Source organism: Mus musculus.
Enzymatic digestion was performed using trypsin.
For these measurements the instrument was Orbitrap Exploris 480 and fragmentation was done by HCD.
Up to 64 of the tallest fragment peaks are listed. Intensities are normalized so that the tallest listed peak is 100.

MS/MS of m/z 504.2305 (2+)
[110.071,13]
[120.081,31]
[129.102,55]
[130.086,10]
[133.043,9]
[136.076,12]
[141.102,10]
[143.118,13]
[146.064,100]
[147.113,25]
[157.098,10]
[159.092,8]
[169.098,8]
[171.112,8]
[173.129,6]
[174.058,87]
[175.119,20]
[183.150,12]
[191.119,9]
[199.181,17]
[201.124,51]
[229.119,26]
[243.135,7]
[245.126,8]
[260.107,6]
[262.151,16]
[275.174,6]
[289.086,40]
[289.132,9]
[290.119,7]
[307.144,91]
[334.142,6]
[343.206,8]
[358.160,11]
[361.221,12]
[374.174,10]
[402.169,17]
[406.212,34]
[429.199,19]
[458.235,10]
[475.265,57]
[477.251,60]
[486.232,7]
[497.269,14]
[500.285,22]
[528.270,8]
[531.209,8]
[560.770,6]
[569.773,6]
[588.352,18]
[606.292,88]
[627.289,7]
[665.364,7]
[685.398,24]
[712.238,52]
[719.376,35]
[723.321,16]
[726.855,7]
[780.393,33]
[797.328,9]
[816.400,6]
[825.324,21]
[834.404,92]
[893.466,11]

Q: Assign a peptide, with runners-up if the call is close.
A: {"(+42.01)-MDLEAVC(+57.02)K": "99%"}

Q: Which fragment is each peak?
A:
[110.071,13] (n/a)
[120.081,31] (n/a)
[129.102,55] (y1-H2O)
[130.086,10] (y1-NH3)
[133.043,9] (immonium C(cam))
[136.076,12] (n/a)
[141.102,10] (n/a)
[143.118,13] (internal AV-CO)
[146.064,100] (a1)
[147.113,25] (y1)
[157.098,10] (n/a)
[159.092,8] (n/a)
[169.098,8] (n/a)
[171.112,8] (internal AV)
[173.129,6] (n/a)
[174.058,87] (b1)
[175.119,20] (n/a)
[183.150,12] (n/a)
[191.119,9] (n/a)
[199.181,17] (n/a)
[201.124,51] (internal DL-CO)
[229.119,26] (internal DL)
[243.135,7] (internal LE)
[245.126,8] (n/a)
[260.107,6] (internal VC(+57.02))
[262.151,16] (n/a)
[275.174,6] (n/a)
[289.086,40] (b2)
[289.132,9] (y2-H2O)
[290.119,7] (y2-NH3)
[307.144,91] (y2)
[334.142,6] (n/a)
[343.206,8] (n/a)
[358.160,11] (internal DLE)
[361.221,12] (n/a)
[374.174,10] (a3)
[402.169,17] (b3)
[406.212,34] (y3)
[429.199,19] (internal DLEA)
[458.235,10] (n/a)
[475.265,57] (n/a)
[477.251,60] (y4)
[486.232,7] (n/a)
[497.269,14] (n/a)
[500.285,22] (n/a)
[528.270,8] (n/a)
[531.209,8] (b4)
[560.770,6] (n/a)
[569.773,6] (n/a)
[588.352,18] (n/a)
[606.292,88] (y5)
[627.289,7] (n/a)
[665.364,7] (n/a)
[685.398,24] (n/a)
[712.238,52] (n/a)
[719.376,35] (y6)
[723.321,16] (n/a)
[726.855,7] (n/a)
[780.393,33] (n/a)
[797.328,9] (n/a)
[816.400,6] (y7-H2O)
[825.324,21] (n/a)
[834.404,92] (y7)
[893.466,11] (n/a)

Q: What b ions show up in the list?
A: b1, b2, b3 and b4.